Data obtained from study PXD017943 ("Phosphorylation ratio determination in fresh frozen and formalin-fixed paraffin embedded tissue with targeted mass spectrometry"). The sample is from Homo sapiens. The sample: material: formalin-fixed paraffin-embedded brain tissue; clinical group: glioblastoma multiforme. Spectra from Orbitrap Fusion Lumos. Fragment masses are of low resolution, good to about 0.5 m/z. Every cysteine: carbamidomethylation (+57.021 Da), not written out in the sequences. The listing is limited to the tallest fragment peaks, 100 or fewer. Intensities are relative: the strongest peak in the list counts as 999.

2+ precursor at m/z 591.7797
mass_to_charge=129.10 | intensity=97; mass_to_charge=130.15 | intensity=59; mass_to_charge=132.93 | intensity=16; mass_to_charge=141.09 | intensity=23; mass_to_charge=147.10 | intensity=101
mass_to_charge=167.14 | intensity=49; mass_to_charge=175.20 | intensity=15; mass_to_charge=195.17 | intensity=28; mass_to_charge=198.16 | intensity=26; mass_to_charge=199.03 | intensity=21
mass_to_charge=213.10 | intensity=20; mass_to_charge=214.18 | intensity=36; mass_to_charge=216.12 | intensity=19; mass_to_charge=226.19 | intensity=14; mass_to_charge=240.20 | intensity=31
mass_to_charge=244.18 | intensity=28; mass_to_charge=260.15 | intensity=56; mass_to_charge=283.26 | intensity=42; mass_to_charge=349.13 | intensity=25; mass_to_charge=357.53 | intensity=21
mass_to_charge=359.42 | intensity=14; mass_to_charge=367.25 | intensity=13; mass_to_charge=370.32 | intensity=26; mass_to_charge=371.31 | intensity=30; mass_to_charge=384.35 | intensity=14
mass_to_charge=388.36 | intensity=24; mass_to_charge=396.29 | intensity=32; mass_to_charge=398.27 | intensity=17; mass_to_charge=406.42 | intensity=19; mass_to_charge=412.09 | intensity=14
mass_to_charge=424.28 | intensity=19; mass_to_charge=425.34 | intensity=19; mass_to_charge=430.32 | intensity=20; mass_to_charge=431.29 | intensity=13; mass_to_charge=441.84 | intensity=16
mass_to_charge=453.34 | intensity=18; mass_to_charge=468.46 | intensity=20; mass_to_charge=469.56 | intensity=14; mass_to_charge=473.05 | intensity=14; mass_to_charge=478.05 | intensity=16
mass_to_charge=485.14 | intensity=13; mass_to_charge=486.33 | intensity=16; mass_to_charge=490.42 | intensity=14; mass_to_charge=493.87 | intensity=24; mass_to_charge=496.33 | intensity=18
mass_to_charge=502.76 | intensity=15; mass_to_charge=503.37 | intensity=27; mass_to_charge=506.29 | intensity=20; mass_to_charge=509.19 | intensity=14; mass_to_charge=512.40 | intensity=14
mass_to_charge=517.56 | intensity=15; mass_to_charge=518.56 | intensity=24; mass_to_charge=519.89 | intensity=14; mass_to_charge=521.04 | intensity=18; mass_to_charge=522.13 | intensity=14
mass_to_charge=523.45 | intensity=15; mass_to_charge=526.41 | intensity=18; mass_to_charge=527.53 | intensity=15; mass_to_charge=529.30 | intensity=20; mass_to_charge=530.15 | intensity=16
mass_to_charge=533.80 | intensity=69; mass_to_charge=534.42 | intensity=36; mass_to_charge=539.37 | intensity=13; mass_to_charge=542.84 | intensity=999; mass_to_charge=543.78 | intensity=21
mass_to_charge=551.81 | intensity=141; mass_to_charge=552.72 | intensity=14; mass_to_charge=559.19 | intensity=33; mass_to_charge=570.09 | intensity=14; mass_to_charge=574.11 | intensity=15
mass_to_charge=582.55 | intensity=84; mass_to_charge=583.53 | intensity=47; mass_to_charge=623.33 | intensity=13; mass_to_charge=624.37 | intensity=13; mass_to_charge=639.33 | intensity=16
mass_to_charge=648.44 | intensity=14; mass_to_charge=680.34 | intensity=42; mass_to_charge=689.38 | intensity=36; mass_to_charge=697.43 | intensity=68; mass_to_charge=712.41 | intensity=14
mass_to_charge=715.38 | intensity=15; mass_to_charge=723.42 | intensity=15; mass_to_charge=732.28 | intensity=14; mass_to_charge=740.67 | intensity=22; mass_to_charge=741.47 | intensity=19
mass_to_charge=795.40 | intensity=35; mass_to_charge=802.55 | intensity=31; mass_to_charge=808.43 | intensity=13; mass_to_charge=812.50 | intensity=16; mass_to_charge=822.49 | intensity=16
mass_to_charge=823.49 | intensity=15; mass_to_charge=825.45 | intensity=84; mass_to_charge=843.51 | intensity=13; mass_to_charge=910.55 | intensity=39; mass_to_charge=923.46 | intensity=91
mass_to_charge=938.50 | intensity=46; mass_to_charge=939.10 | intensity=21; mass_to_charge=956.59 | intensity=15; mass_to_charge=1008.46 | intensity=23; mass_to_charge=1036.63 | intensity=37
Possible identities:
  ELQDS[Phospho]RNLK (confidence 98%)
Molecular formula: C45H80N15O20P
Bond coverage: 4 of 8
Source protein: Lebercilin (LCA5, Q86VQ0)
Fragment matches:
129.10	y1-H2O
147.10	y1
260.15	y2
371.31	b3
542.84	parent-H3PO4 2+
582.55	parent-H2O 2+
680.34	y5-NH3
697.43	y5
795.40	y6-NH3
825.45	b7-H3PO4
923.46	b7
938.50	b8-H3PO4